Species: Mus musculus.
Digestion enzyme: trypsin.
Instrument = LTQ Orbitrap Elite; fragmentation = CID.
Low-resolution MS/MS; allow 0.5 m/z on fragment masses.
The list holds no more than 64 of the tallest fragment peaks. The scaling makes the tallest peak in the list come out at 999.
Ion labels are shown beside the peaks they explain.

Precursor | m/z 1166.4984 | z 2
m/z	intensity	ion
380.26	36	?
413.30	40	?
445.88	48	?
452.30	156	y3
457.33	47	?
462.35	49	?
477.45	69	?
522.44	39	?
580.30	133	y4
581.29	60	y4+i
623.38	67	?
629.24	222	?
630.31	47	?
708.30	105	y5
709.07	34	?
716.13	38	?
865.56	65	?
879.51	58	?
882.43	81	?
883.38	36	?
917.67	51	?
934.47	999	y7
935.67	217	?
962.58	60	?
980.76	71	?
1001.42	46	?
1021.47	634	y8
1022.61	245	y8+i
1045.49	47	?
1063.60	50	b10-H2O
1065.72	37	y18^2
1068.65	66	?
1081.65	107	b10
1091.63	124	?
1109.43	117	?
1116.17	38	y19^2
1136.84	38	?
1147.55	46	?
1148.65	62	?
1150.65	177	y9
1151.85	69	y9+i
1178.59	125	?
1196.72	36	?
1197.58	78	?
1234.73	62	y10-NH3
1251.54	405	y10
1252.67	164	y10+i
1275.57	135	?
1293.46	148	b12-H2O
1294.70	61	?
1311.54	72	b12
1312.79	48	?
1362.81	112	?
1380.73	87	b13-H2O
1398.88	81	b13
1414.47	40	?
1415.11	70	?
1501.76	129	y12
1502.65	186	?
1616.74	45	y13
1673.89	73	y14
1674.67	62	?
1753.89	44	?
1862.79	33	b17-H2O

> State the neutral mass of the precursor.
Applying (m/z − 1.00728) × 2 yields 2330.982 Da.

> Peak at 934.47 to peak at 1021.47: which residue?
They sit 87.00 apart, and that matches serine (S) (residue mass 87.03).

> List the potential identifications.
TTPETEGDSYTESPEQQNYR
Probability: 99%

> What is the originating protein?
Spermatogenesis-associated protein 32 (Spata32, Q8C5V0), residues 79 to 98.

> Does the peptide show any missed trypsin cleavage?
It has none.

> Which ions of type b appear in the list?
b10, b12 and b13.